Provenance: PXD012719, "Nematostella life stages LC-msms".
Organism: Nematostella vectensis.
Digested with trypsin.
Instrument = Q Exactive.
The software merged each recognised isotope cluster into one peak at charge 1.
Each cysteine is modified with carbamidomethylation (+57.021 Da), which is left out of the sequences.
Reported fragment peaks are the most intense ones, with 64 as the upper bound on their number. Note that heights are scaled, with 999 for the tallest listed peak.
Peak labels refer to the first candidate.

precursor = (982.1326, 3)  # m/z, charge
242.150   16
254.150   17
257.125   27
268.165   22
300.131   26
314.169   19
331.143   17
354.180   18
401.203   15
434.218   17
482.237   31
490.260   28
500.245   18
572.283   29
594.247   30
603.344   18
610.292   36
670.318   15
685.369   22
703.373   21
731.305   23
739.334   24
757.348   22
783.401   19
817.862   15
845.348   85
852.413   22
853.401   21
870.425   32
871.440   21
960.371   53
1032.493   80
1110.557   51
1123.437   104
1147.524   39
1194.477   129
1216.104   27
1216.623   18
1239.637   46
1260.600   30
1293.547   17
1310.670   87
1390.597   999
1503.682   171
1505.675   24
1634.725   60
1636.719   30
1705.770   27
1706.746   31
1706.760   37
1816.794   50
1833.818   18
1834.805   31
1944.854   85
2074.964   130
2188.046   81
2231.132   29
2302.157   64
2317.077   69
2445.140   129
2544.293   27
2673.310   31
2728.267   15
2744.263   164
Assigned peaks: {"434.22": "y3+ +MQR", "594.25": "y4+ +C", "731.31": "y5+ +H", "845.35": "y6+ +N", "960.37": "y7+ +D", "1123.44": "y8+ +Y", "1194.48": "y9+ +A", "1293.55": "y10+ +V", "1390.60": "y11+ +P", "1503.68": "y12+ +L", "1634.73": "y13+ +M", "817.86": "y13++", "1705.77": "y14+ +A", "1833.82": "y15+ +Q", "2074.96": "y17+ +LQ", "2188.05": "y18+ +I", "2317.08": "y19+ +E", "2445.14": "y21+ +GA", "2744.26": "y25+", "500.25": "b6+", "757.35": "b9+ +GAE", "870.43": "b10+ +I", "1239.64": "b13+ +LQQ", "1310.67": "b14+ +A", "1816.79": "y15-NH3+", "1944.85": "y16-NH3+", "354.18": "b5-H2O+", "482.24": "b6-H2O+", "610.29": "b8-H2O+", "739.33": "b9-H2O+", "852.41": "b10-H2O+", "242.15": "int(LQ)", "257.13": "int(QQ)", "268.17": "int(PVA)", "300.13": "int(GGGQ)", "314.17": "int(AEI)", "331.14": "int(QAM)", "1706.76": "y14+ iso1"}
Best match: TVGGGQGAEILQQAMLPVAYDNHCMQR
Match confidence: 0.99
Modifications: only the fixed ones
Formula: C123H198N38O40S3
Calculated mass: 2943.3790 Da
Share of listed intensity explained: 80%
From protein: Peptidase S1 domain-containing protein (NEMVEDRAFT_v1g26281, A7S377)
Residues: 113-139
Organism: Nematostella vectensis
Order not fixed by the main ion series: T1-V2, G3-Q6, G7-A8, L11-Q12, M25-R27